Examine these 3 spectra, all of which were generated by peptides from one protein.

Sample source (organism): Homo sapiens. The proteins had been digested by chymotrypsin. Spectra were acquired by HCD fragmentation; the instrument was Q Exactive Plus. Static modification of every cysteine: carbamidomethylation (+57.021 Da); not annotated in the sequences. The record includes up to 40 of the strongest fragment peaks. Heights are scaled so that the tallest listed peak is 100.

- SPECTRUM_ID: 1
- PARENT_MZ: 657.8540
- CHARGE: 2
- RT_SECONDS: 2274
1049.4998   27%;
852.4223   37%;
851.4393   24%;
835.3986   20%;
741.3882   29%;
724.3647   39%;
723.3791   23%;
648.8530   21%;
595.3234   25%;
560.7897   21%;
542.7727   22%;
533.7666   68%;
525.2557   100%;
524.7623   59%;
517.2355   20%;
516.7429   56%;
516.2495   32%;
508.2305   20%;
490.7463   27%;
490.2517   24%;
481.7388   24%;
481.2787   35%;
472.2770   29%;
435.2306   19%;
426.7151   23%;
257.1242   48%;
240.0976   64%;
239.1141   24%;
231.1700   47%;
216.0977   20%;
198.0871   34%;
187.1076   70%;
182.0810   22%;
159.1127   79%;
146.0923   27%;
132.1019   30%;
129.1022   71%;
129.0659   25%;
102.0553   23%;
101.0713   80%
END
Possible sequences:
1) QQKLNEQQSVL (99%)
Labelled peaks: 132.1019 y1; 231.1700 y2; 257.1242 b2; 741.3882 b6; 435.2306 b7²⁺; 542.7727 b9²⁺; 239.1141 b2-H2O; 240.0976 b2-NH3; 481.2787 b4-NH3; 595.3234 b5-NH3; 723.3791 b6-H2O; 724.3647 b6-NH3; 851.4393 b7-H2O; 852.4223 b7-NH3; 426.7151 b7-NH3²⁺; 490.2517 b8-H2O²⁺; 490.7463 b8-NH3²⁺; 533.7666 b9-H2O²⁺; 101.0713 a1; 648.8530 parent-H2O²⁺; 159.1127 internal SV-CO; 187.1076 internal SV; 198.0871 internal QS-H2O; 216.0977 internal QS; 102.0553 imm E

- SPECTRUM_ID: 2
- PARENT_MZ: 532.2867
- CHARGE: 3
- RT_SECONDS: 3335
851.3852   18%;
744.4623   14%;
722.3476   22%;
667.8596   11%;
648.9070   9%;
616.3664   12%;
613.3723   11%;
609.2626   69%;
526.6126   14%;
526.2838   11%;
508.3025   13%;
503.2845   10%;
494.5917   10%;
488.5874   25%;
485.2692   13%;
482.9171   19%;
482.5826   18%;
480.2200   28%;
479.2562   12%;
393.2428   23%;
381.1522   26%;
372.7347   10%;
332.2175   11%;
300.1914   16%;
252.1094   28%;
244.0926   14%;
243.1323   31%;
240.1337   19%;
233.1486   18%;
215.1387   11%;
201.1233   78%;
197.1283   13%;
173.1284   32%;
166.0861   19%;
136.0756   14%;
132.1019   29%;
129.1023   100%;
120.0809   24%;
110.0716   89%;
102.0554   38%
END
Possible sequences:
1) HNEVEIEKLNKEL (99%)
Labelled peaks: 132.1019 y1; 503.2845 y4; 616.3664 y5; 744.4623 y6; 372.7347 y6²⁺; 252.1094 b2; 381.1522 b3; 480.2200 b4; 609.2626 b5; 722.3476 b6; 851.3852 b7; 667.8596 b11²⁺; 243.1323 y2-H2O; 485.2692 y4-H2O; 526.2838 parent-H2O³⁺; 526.6126 parent-NH3³⁺; 244.0926 internal NE; 102.0554 imm E; 110.0716 imm H

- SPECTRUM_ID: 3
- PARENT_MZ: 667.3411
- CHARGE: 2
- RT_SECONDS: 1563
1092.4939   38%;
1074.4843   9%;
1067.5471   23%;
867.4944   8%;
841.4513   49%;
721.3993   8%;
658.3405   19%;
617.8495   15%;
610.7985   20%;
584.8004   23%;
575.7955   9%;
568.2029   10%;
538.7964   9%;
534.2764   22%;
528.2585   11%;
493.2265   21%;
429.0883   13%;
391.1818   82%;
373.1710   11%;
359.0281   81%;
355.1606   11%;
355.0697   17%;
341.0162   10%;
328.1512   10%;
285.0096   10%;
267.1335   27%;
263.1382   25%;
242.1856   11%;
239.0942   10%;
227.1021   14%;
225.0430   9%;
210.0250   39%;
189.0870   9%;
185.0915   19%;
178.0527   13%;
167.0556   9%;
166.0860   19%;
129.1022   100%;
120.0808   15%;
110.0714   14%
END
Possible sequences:
1) IKEQRGEPETF (99%)
Labelled peaks: 166.0860 y1; 267.1335 y2; 493.2265 y4; 1092.4939 y9; 610.7985 y10²⁺; 242.1856 b2; 841.4513 b7; 1067.5471 b9; 534.2764 b9²⁺; 584.8004 b10²⁺; 1074.4843 y9-H2O; 575.7955 b10-H2O²⁺; 658.3405 parent-H2O²⁺; 328.1512 internal PET; 120.0808 imm F

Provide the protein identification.
Structural maintenance of chromosomes protein 1A (SMC1A, Q14683).

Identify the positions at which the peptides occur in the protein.
HNEVEIEKLNKEL (230-242), IKEQRGEPETF (560-570), QQKLNEQQSVL (1007-1017).

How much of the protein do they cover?
Together they cover 35 out of 1233 residues (3%).